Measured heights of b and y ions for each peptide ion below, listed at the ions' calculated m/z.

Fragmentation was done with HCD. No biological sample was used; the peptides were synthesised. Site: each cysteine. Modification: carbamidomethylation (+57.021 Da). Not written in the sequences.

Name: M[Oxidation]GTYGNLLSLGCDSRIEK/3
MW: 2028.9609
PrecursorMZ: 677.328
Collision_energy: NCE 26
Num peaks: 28
147.11 9 y1
205.06 59 b2
276.16 4 y2
306.11 18 b3
316.69 4 y5²⁺
389.24 3 y3
469.18 3 b4
482.73 12 y8²⁺
539.27 11 y9²⁺
582.79 22 y10²⁺
632.37 8 y5
639.33 25 y11²⁺
640.24 4 b6
695.87 13 y12²⁺
747.40 5 y6
752.89 17 y13²⁺
753.32 7 b7
781.40 78 y14²⁺
862.94 100 y15²⁺
866.41 1 b8
907.43 7 y7
913.46 38 y16²⁺
941.97 30 y17²⁺
953.44 3 b9
964.45 32 y8
1077.54 8 y9
1164.57 17 y10
1277.65 4 y11

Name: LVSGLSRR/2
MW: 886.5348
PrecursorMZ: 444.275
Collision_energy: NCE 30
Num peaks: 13
175.12 91 y1
213.16 55 b2
294.68 9 y5²⁺
300.19 6 b3
338.20 47 y6²⁺
357.21 5 b4
387.73 65 y7²⁺
418.25 11 y3
531.34 6 y4
588.36 17 y5
675.39 100 y6
713.43 22 b7
774.46 11 y7

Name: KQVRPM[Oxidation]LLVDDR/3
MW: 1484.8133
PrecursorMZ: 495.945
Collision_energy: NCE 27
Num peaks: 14
175.12 23 y1
290.15 100 y2
405.17 3 y3
435.25 3 b7²⁺
487.75 3 y8²⁺
491.80 13 b8²⁺
504.24 13 y4
541.33 7 b9²⁺
565.80 7 y9²⁺
598.84 43 b10²⁺
615.34 50 y10²⁺
617.33 7 y5
656.36 7 b11²⁺
679.37 90 y11²⁺

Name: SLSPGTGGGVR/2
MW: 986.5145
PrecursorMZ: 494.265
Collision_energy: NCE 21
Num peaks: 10
201.12 29 b2
288.16 32 b3
350.69 89 y8²⁺
385.21 21 b4
394.21 100 y9²⁺
445.25 4 y5
546.30 2 y6
603.32 5 y7
700.37 54 y8
787.41 31 y9

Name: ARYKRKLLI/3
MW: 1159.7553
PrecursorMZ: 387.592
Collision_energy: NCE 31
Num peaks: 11
132.10 70 y1
228.15 6 b2
245.19 8 y2
338.21 17 b5²⁺
402.25 100 b6²⁺
458.80 93 b7²⁺
467.32 6 y7²⁺
515.34 74 b8²⁺
519.30 8 b4
675.40 10 b5
803.50 4 b6

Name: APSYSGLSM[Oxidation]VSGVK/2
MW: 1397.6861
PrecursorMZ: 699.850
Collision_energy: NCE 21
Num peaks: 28
147.11 20 y1
169.10 27 b2
246.18 3 y2
256.13 23 b3
303.20 14 y3
390.23 17 y4
419.19 29 b4
489.30 6 y5
490.76 4 y10²⁺
506.22 27 b5
563.25 5 b6
572.29 5 y11²⁺
615.81 15 y12²⁺
636.34 12 y6
664.33 100 y13²⁺
676.33 19 b7
723.37 47 y7
763.36 5 b8
836.45 12 y8
893.48 51 y9
910.40 2 b9
980.51 74 y10
1009.47 7 b10
1096.50 6 b11
1143.57 21 y11
1153.52 4 b12
1230.60 38 y12
1252.59 14 b13

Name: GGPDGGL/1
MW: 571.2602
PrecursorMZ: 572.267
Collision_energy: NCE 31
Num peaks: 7
132.10 9 y1
212.10 17 b3
327.13 59 b4
384.15 33 b5
441.17 24 b6
458.22 100 y5
515.25 16 y6

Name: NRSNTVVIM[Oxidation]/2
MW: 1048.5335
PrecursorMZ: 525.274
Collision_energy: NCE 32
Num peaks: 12
166.05 100 y1
271.15 1 b2
279.14 51 y2
287.14 3 b5²⁺
336.67 3 b6²⁺
378.21 3 y3
386.21 1 b7²⁺
472.23 3 b4
573.27 20 b5
672.34 44 b6
771.41 81 b7
884.49 22 b8

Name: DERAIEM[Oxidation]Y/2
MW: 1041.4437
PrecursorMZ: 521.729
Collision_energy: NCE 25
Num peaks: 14
182.08 100 y1
245.08 6 b2
329.12 39 y2
357.67 10 b6²⁺
399.69 4 y6²⁺
401.18 7 b3
431.19 45 b7²⁺
458.16 10 y3
472.22 11 b4
585.30 64 b5
642.28 2 y5
714.34 90 b6
798.38 8 y6
861.38 79 b7

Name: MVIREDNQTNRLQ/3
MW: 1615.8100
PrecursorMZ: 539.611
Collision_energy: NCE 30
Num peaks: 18
147.08 16 y1
231.12 22 b2
260.16 4 y2
316.18 1 y5²⁺
416.26 4 y3
429.71 6 b7²⁺
493.74 2 b8²⁺
530.30 29 y4
631.35 37 y5
637.32 9 y10²⁺
679.34 10 b11²⁺
693.86 100 y11²⁺
735.88 11 b12²⁺
743.39 41 y12²⁺
759.41 4 y6
858.41 13 b7
873.45 4 y7
986.47 3 b8

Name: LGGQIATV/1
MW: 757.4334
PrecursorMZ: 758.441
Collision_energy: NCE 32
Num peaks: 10
171.11 14 b2
219.13 8 y2
228.13 5 b3
290.17 1 y3
356.19 100 b4
403.26 1 y4
469.28 21 b5
540.31 14 b6
588.34 5 y6
641.36 5 b7